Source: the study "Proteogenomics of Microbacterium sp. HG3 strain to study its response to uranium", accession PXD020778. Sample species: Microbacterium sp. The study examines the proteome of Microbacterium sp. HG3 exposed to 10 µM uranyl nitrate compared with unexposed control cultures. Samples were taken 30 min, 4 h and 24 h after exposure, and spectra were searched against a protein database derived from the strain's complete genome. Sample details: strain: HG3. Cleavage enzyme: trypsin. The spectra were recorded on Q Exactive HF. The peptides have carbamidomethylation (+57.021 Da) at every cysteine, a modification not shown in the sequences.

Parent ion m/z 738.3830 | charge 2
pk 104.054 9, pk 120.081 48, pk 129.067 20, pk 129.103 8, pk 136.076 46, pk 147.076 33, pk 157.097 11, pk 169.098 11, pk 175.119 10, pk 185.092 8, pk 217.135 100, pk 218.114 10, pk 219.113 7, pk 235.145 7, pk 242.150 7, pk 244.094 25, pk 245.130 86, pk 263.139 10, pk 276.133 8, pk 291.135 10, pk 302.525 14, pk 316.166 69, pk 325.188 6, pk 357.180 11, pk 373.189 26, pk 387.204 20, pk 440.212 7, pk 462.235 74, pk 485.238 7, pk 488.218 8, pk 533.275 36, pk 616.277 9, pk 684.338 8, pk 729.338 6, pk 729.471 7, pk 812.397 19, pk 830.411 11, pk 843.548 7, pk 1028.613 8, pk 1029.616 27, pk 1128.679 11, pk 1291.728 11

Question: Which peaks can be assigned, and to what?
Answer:
104.054 → M immonium
120.081 → F immonium
129.067 → y2-H2O
147.076 → y2
169.098 → internal-AP
217.135 → a2
218.114 → y3
219.113 → internal-FA
242.150 → internal-LQ
244.094 → internal-QD
245.130 → b2
276.133 → internal-FAG
316.166 → internal-APF
357.180 → internal-LQD
373.189 → b3
387.204 → internal-APFA
462.235 → y5
488.218 → b4
533.275 → y6
616.277 → b6
812.397 → b8-H2O
830.411 → b8

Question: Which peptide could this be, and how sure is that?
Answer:
  MLQDAGITIAPFAGA (0.99)

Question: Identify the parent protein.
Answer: 5-oxoprolinase subunit A (pxpA, A0AAJ5VC32, Microbacterium maritypicum), residues 240 to 254.

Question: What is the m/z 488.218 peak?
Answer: m/z 488.218: b4, the first 4 residues (MLQD), charge 1+.

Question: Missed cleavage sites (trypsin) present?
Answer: No.